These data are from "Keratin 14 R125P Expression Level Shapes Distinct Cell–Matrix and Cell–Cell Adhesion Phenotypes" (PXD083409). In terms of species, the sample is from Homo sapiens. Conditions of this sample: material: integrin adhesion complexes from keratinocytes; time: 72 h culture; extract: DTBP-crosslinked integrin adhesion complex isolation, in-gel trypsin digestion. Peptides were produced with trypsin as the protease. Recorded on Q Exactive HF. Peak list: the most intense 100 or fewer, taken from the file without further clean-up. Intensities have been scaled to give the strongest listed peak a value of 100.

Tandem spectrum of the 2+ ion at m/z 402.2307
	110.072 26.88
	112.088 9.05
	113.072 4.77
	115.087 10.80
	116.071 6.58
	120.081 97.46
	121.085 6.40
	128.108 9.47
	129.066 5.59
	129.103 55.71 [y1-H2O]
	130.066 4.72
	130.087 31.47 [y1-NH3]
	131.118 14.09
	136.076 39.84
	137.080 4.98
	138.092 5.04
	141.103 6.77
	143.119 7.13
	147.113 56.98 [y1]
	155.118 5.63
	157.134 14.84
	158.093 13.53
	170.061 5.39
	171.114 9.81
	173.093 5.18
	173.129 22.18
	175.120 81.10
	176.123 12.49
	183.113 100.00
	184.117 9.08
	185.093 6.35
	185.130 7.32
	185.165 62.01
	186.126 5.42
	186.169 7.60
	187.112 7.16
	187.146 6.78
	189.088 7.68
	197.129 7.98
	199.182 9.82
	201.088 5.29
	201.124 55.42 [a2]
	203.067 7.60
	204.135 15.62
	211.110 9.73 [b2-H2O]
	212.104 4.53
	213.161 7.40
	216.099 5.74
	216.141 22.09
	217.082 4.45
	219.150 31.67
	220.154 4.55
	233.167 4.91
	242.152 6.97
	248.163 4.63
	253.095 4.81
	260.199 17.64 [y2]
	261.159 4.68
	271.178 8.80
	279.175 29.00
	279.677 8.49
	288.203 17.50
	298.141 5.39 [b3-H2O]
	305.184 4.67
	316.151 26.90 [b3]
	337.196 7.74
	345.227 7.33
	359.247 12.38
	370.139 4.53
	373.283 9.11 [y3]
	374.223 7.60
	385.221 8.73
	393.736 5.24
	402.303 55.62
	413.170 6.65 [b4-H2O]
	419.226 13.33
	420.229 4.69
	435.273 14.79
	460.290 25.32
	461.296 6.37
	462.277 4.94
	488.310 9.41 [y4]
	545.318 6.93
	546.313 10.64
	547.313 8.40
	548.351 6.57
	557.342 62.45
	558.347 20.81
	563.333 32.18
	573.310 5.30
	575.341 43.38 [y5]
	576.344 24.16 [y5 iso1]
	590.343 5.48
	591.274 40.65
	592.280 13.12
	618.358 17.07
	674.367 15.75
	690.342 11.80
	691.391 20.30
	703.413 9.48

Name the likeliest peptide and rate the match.
EVSDLIK
Confidence: high

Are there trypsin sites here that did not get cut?
Missed cleavages: none.

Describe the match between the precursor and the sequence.
We calculate m/z 402.2291, so the error is +4.0 ppm.